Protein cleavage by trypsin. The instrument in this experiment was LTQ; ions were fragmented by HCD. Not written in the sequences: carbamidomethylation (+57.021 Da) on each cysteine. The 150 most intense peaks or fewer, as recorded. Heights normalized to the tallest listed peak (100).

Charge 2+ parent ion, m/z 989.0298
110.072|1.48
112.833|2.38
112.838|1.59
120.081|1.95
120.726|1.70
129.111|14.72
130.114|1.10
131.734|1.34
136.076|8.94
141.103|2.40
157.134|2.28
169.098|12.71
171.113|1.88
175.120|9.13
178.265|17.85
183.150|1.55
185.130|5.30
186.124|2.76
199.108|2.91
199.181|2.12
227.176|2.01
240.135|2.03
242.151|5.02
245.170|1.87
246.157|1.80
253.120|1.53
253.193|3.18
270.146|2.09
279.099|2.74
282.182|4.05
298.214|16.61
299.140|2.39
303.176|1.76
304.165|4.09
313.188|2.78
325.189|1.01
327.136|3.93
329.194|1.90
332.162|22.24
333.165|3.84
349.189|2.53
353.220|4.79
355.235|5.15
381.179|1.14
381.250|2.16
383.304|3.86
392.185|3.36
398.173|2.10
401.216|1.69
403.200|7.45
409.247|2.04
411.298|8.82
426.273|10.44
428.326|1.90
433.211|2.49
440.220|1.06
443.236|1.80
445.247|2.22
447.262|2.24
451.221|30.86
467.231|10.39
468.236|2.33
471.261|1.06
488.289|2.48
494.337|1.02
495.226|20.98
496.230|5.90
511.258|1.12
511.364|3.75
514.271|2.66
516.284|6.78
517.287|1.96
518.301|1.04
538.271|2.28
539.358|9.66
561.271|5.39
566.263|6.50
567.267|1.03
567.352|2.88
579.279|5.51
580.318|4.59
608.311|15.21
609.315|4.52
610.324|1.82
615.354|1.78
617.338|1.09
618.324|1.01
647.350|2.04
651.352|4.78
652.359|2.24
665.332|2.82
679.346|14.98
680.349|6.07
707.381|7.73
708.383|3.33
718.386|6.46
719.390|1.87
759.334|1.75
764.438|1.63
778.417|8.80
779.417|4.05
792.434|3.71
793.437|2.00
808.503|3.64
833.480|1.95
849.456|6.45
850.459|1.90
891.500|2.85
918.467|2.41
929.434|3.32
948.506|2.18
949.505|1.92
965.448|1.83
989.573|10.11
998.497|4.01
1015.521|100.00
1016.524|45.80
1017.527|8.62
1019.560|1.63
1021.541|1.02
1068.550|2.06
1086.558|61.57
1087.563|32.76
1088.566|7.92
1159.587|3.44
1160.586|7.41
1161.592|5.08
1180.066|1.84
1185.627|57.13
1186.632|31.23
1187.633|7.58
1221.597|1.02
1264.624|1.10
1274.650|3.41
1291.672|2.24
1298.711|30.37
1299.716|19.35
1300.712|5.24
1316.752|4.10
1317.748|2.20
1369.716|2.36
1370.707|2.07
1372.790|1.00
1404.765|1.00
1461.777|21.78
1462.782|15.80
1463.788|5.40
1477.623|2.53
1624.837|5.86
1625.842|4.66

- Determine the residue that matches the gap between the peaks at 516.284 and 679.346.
  Difference 163.062, in line with tyrosine (Y) (residue mass 163.063).

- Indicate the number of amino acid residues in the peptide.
  19 amino acid residues.

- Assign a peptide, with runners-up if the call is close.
  * ALPAYYIVAPAEASSNLAR (confidence 99%)

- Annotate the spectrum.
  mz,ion
136.076,immonium Y
141.103,PA-CO internal
157.134,a2
169.098,PA internal
171.113,VA internal
175.120,y1
185.130,b2
240.135,APA internal
246.157,y2
282.182,b3
299.140,YY-CO internal
327.136,YY internal
332.162,PAY internal
333.165,PAY internal isotope
353.220,b4
381.250,IVAP internal
398.173,AYY internal
440.220,YYI internal
445.247,LPAY internal
447.262,YIVA internal
451.221,y9-NH3²⁺
488.289,a5
495.226,PAYY internal
496.230,PAYY internal isotope
511.258,AYYI internal
516.284,b5
517.287,b5 isotope
608.311,PAYYI internal
609.315,PAYYI internal isotope
610.324,PAYYI internal 2nd isotope
647.350,y6
651.352,a6
652.359,a6 isotope
679.346,b6
680.349,b6 isotope
707.381,PAYYIV internal
708.383,PAYYIV internal isotope
718.386,y7
719.390,y7 isotope
764.438,a7
792.434,b7
793.437,b7 isotope
891.500,b8
918.467,y9
998.497,y10-NH3
1015.521,y10
1016.524,y10 isotope
1017.527,y10 2nd isotope
1068.550,y11-H2O
1086.558,y11
1087.563,y11 isotope
1088.566,y11 2nd isotope
1185.627,y12
1186.632,y12 isotope
1187.633,y12 2nd isotope
1298.711,y13
1299.716,y13 isotope
1300.712,y13 2nd isotope
1461.777,y14
1462.782,y14 isotope
1463.788,y14 2nd isotope
1624.837,y15
1625.842,y15 isotope

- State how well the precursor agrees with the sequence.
  Theoretical m/z = 989.0256, thus error = +4.2 ppm.